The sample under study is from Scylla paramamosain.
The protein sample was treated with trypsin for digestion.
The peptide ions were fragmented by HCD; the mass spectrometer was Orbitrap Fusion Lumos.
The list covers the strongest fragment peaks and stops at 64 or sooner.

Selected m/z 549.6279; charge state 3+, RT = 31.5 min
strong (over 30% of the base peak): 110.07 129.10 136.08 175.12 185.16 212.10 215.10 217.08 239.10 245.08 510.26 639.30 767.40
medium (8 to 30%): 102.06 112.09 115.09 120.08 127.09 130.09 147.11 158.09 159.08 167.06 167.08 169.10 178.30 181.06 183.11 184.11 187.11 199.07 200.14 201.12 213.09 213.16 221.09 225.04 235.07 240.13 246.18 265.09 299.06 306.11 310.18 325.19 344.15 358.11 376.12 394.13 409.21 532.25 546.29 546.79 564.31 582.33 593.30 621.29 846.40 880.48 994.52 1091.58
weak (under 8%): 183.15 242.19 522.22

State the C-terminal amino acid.
Residue: lysine (K).

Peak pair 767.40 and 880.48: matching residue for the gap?
They sit 113.08 apart, and that matches leucine or isoleucine (L/I) (residue mass 113.08).

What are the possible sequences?
IVDEVPNIKETM[Dioxidation]VK [90%]

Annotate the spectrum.
m/z 102.06: imm E
m/z 129.10: y1-H2O
m/z 130.09: y1-NH3
m/z 147.11: y1
m/z 185.16: a2
m/z 213.16: b2
m/z 246.18: y2
m/z 310.18: b3-H2O
m/z 325.19: internal PNI
m/z 344.15: internal VDE
m/z 376.12: internal ETM[Dioxidation]-H2O
m/z 394.13: internal ETM[Dioxidation]
m/z 409.21: y3
m/z 510.26: y4
m/z 522.22: internal KETM[Dioxidation]
m/z 546.29: y9++
m/z 546.79: y9++ M+1
m/z 582.33: internal PNIKE
m/z 621.29: y5-H2O
m/z 639.30: y5
m/z 767.40: b7
m/z 880.48: b8
m/z 994.52: y8
m/z 1091.58: y9